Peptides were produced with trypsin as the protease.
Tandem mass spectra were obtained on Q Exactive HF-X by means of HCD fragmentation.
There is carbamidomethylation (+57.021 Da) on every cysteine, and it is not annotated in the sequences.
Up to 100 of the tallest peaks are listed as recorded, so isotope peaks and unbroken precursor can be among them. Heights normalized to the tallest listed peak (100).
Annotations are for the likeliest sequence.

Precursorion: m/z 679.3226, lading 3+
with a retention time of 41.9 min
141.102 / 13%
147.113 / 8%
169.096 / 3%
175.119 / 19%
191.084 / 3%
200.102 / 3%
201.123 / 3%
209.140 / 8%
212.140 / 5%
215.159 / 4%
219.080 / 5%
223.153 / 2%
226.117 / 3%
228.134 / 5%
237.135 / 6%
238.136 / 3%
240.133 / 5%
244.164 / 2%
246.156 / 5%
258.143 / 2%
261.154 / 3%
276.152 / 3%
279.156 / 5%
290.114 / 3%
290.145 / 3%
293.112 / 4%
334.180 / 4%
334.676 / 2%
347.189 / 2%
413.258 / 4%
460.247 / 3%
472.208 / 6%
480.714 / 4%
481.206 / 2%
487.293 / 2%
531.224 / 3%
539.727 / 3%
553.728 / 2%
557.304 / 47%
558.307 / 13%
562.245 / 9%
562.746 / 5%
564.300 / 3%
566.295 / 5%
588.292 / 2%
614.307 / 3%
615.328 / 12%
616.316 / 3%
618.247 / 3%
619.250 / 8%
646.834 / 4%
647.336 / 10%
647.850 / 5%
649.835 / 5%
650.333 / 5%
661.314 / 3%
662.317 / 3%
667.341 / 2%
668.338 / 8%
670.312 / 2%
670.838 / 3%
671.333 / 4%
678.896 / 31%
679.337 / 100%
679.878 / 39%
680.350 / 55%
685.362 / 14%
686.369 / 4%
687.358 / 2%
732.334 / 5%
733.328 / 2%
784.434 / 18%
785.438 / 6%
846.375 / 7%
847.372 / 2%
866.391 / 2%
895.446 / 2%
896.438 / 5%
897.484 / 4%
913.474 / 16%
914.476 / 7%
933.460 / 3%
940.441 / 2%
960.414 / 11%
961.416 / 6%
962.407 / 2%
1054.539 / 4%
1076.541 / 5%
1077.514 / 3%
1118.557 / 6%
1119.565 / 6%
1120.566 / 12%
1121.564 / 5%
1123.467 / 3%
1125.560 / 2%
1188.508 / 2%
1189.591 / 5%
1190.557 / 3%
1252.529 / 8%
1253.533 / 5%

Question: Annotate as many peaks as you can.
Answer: y1 (175.119) | y2 (290.145) | y4 (460.247) | y5 (557.304) | y5 2+ (279.156) | y6 (685.362) | y7 (784.434) | y8 (913.474) | y9 (1076.541) | b4 (472.208) | b5 (619.250) | b6 (732.334) | b7 (846.375) | b8 (960.414) | b8 2+ (480.714) | b9 2+ (562.245) | b10 (1252.529) | y6-NH3 (668.338) | y6-H2O 2+ (334.180) | y6-NH3 2+ (334.676) | y8-NH3 (896.438) | b9-NH3 2+ (553.728) | b10-NH3 2+ (618.247) | internal PA-CO (141.102) | internal PA (169.096) | internal QP (226.117) | internal LN (228.134) | internal YE (293.112) | y5 isotope (558.307) | b9 2+ isotope (562.746) | y6 isotope (686.369) | y7 isotope (785.438) | b7 isotope (847.372) | y8 isotope (914.476) | b8 isotope (961.416) | b10 isotope (1253.533)

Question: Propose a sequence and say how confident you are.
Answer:
1) ARDEM(+15.99)LNNYEVQPAVDR (99%)

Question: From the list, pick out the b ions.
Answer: b4, b5, b6, b7, b8, b9 and b10.

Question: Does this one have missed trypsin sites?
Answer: 1 (after R2).

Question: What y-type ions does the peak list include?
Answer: y1, y2, y4, y5, y6, y7, y8 and y9.

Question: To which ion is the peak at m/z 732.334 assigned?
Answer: The annotation at m/z 732.334 is b6, which stands for the first 6 residues (ARDEML), charge 1+.